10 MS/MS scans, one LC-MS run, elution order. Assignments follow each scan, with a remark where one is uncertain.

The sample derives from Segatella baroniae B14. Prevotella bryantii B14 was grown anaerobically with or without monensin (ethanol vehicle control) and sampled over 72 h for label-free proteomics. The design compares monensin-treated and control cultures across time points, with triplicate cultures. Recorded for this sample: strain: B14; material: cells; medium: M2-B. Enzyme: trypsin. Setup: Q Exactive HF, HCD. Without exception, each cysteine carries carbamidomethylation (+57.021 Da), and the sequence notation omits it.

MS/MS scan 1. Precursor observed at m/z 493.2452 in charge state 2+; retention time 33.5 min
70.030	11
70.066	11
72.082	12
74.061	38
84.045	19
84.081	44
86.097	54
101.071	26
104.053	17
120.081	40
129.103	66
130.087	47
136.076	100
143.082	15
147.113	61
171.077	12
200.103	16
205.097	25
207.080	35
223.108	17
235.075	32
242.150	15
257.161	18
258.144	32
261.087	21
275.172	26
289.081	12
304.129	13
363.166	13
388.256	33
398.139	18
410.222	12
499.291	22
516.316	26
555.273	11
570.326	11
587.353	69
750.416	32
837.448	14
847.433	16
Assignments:
- 84.05: imm. Q-NH3
- 84.08: imm. K-NH3
- 86.10: imm. L/I
- 101.07: imm. Q
- 104.05: imm. M
- 129.10: y1-H2O
- 130.09: y1-NH3
- 136.08: imm. Y
- 147.11: y1
- 171.08: b2-CH4SO
- 200.10: int. AQ
- 207.08: a2
- 235.08: b2
- 242.15: int. QL
- 257.16: y2-H2O
- 258.14: y2-NH3
- 275.17: y2
- 363.17: int. YAQ
- 388.26: y3
- 398.14: b3
- 410.22: y7-H2O^2
- 499.29: y4-NH3
- 516.32: y4
- 570.33: y5-NH3
- 587.35: y5
- 750.42: y6
- 837.45: y7
Best candidate: M[Oxidation]SYAQLQK selected as M+1 (99%)
Calculated monoisotopic mass: 983.4746 Da | From protein: Endopeptidase PepO (pepO, D8DW82)

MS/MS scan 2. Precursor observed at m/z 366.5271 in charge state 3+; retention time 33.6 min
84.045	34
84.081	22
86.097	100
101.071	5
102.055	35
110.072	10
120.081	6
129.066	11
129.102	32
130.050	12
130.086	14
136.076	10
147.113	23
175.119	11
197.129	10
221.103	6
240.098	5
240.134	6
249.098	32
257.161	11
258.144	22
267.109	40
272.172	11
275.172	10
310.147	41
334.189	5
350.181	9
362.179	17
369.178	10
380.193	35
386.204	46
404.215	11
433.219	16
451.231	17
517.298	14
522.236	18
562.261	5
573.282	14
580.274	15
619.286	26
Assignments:
- 84.05: imm. E-H2O
- 84.08: imm. K-NH3
- 86.10: imm. L/I
- 101.07: imm. Q
- 102.06: a1
- 110.07: imm. H
- 129.10: y1-H2O
- 130.09: y1-NH3
- 147.11: y1
- 249.10: b2-H2O
- 257.16: y2-H2O
- 258.14: y2-NH3
- 267.11: b2
- 275.17: y2
- 362.18: b3-H2O
- 380.19: b3
- 386.20: y3-H2O
- 404.22: y3
- 433.22: b4-H2O
- 451.23: b4
- 517.30: y4
- 562.26: b5-H2O
- 580.27: b5
Best candidate: EHIAELEQK selected as M+1 (99%)
Calculated monoisotopic mass: 1095.5560 Da | From protein: Putative lipoprotein (PBR_1499, D8DTR5)

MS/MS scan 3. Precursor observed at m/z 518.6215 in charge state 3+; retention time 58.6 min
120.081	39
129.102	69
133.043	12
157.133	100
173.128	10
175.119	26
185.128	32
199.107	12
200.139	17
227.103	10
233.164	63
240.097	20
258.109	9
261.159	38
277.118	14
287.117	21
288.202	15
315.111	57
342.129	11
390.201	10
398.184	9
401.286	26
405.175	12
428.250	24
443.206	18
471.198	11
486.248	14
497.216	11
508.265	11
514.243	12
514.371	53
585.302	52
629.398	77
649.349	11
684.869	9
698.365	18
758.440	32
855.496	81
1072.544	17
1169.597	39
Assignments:
- 133.04: imm. C(cam)
- 157.13: a2
- 175.12: y1
- 185.13: b2
- 199.11: int. PE-CO
- 200.14: int. AK
- 227.10: int. PE
- 261.16: b6-NH3^2
- 288.20: y2
- 315.11: int. PGC
- 342.13: int. PED
- 401.29: y3
- 428.25: y7^2
- 443.21: int. KPGC
- 508.27: y8^2
- 514.37: y4
- 585.30: y10^2
- 629.40: y5
- 649.35: y11^2
- 684.87: y12^2
- 698.37: b7
- 758.44: y6
- 855.50: y7
- 1072.54: y9
- 1169.60: y10
Best candidate: ALAKPGCPEDLILR selected as M+1 (99%)
Calculated monoisotopic mass: 1551.8443 Da | From protein: Putative polysaccharide biosynthesis protein (PBR_2420, D8DUM1)

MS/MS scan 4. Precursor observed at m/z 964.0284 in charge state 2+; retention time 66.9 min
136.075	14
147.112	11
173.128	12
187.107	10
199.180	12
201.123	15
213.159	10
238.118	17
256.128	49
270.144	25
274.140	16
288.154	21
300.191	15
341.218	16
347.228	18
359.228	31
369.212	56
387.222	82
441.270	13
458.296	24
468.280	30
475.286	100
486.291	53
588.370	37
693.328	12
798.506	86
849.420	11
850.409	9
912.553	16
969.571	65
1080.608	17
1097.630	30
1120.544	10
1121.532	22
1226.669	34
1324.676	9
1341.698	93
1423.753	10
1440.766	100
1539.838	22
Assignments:
- 147.11: y1
- 173.13: int. SL-CO
- 187.11: b2
- 201.12: int. SL
- 213.16: int. LV
- 256.13: b3-H2O
- 270.14: int. SSL-H2O
- 274.14: b3
- 288.15: int. SSL
- 300.19: int. SLV
- 347.23: y3
- 359.23: a4
- 369.21: b4-H2O
- 387.22: b4
- 458.30: a5
- 468.28: b5-H2O
- 475.29: y5
- 486.29: b5
- 588.37: y6
- 798.51: y8
- 912.55: y9
- 969.57: y10
- 1080.61: y11-NH3
- 1097.63: y11
- 1226.67: y12
- 1324.68: y13-NH3
- 1341.70: y13
- 1440.77: y14
- 1539.84: y15
Best candidate: VSSLVVDEQGNPLIGATVK selected as M+1 (99%)
Calculated monoisotopic mass: 1925.0470 Da | From protein: TonB-dependent outer membrane receptor (PBR_0340, D8DXZ1)

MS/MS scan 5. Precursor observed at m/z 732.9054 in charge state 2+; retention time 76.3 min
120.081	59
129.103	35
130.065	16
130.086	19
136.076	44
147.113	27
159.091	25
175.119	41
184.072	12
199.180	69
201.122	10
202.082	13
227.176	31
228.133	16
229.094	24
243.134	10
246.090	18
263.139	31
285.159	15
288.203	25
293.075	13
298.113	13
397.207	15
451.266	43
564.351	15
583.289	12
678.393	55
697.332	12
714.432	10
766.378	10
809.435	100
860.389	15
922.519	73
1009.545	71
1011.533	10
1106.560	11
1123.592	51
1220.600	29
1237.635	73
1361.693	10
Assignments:
- 136.08: imm. Y
- 175.12: y1
- 184.07: int. NS-H2O
- 199.18: a2
- 201.12: int. SL
- 202.08: int. NS
- 227.18: b2
- 228.13: int. LN
- 229.09: int. NN
- 246.09: int. MN
- 288.20: y2
- 451.27: y3
- 564.35: y4
- 678.39: y5
- 809.44: y6
- 922.52: y7
- 1009.55: y8
- 1106.56: y9-NH3
- 1123.59: y9
- 1220.60: y10-NH3
- 1237.64: y10
Best candidate: LLNNSLMNIYLR selected as M+1 (99%)
Calculated monoisotopic mass: 1462.7966 Da | From protein: Uncharacterized protein (PBR_2219, D8DWZ1)

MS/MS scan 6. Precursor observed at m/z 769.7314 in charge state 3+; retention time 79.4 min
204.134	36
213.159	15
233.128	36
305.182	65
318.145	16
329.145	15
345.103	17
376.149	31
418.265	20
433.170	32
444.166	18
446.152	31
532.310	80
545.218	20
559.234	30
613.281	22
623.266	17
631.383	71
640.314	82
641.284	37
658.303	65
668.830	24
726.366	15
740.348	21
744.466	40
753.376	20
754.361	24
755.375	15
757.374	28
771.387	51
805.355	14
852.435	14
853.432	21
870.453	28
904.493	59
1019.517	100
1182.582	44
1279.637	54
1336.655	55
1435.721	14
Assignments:
- 204.13: y2
- 213.16: int. VI
- 305.18: y3
- 318.15: int. GPY
- 329.15: int. NDV
- 345.10: int. DND
- 376.15: int. PYD
- 418.27: y4
- 433.17: int. GPYD
- 446.15: int. TDND
- 532.31: y5
- 559.23: b5
- 631.38: y6
- 640.31: y11^2
- 658.30: b6
- 668.83: y12^2
- 744.47: y7
- 753.38: b7-H2O
- 754.36: b7-NH3
- 771.39: b7
- 853.43: b8-NH3
- 870.45: b8
- 904.49: y8
- 1019.52: y9
- 1182.58: y10
- 1279.64: y11
- 1336.66: y12
- 1435.72: y13
Best candidate: LTDNDVIVVGPYDCLVNITGK selected as M+2 (99%)
Calculated monoisotopic mass: 2304.1671 Da | From protein: Putative polysaccharide biosynthesis protein (PBR_1868, D8DUW5)

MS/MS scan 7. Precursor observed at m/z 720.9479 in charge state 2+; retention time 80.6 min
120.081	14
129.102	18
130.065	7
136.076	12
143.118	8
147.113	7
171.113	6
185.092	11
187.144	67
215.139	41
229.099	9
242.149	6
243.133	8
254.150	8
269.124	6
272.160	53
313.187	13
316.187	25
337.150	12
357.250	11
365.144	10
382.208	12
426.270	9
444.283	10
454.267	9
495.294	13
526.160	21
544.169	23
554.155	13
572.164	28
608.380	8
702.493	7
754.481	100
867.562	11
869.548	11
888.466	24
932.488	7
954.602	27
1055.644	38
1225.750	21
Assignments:
- 129.10: y1-H2O
- 143.12: int. LG-CO
- 147.11: y1
- 171.11: int. LG
- 187.14: a2
- 215.14: b2
- 254.15: b3-H2O
- 269.12: int. PGN
- 272.16: b3
- 382.21: int. LPGN
- 495.29: int. PGNLL
- 608.38: int. PGNLLL
- 754.48: y7
- 867.56: y8
- 954.60: y9
- 1055.64: y10
- 1225.75: y12
Best candidate: TLGLTSLPGNLLLK selected as M+1 (99%)
Calculated monoisotopic mass: 1438.8759 Da | From protein: Putative lipoprotein (PBR_1000, D8DXF0)

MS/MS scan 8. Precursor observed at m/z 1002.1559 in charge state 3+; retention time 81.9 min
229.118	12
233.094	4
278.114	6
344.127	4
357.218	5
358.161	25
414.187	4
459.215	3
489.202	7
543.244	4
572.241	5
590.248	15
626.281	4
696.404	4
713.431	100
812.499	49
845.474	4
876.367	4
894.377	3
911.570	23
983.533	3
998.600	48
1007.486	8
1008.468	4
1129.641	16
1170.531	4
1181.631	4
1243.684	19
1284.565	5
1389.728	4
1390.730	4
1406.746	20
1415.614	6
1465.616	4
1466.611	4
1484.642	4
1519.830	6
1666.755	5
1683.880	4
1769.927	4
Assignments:
- 229.12: b2
- 233.09: int. MT
- 278.11: int. YN
- 357.22: y6^2
- 358.16: b3
- 489.20: b4
- 543.24: int. PETNT
- 572.24: b5-H2O
- 590.25: b5
- 696.40: y6-NH3
- 713.43: y6
- 812.50: y7
- 911.57: y8
- 998.60: y9
- 1129.64: y10
- 1243.68: y11
- 1389.73: y12-NH3
- 1390.73: y12-NH3 M+1
- 1406.75: y12
- 1465.62: b13-H2O
- 1466.61: b13-NH3
- 1519.83: y13
- 1769.93: y15
Best candidate: DLEMTPETNTTSYIYNMSVVPQTLVR selected as M+2 (98%)
Calculated monoisotopic mass: 3001.4413 Da | From protein: Putative lipoprotein (PBR_0387, D8DV15)

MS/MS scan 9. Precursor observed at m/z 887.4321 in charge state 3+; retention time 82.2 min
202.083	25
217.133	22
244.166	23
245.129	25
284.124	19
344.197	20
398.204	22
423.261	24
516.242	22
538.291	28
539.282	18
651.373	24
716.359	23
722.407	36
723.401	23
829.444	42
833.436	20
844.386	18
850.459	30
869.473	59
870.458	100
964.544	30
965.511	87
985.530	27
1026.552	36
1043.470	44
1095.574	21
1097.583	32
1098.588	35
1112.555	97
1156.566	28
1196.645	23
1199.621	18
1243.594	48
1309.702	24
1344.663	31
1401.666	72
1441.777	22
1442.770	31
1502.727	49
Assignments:
- 284.12: int. PAD
- 398.20: int. PN[Deamidated]GK
- 423.26: y3
- 538.29: y4
- 651.37: y5
- 722.41: y6
- 833.44: y7-NH3
- 844.39: b8
- 850.46: y7
- 965.51: y8
- 1043.47: b10
- 1112.56: y9
- 1156.57: b11
- 1243.59: y10
- 1344.66: y11
- 1401.67: y12
- 1502.73: y13
Best candidate: YPN[Deamidated]GKPADAQLTGTMFDQALDYLK selected as M+2 (90%)
Calculated monoisotopic mass: 2657.2683 Da | From protein: Alpha-2-macroglobulin family N-region (PBR_0909, D8DVA9)

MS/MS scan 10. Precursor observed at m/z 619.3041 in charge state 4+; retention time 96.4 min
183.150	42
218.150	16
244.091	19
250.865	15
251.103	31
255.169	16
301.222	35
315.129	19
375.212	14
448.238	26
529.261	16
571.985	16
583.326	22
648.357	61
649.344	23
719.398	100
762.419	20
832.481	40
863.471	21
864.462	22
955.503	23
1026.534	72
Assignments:
- 218.15: y2
- 244.09: int. NE
- 251.10: a2
- 315.13: int. NEA
- 448.24: y4
- 648.36: y6
- 719.40: y7
- 832.48: y8
- 1026.53: y19^2
Best candidate: N[Deamidated]YSGYETLNTALNEAIASLETAK (25%) / NYSGYETLNTALN[Deamidated]EAIASLETAK (25%) / NYSGYETLN[Deamidated]TALNEAIASLETAK (25%) / NYSGYETLNTALNEAIASLETAK selected as M+1 (5%)
From protein: Putative lipoprotein (PBR_0668, D8DZR1)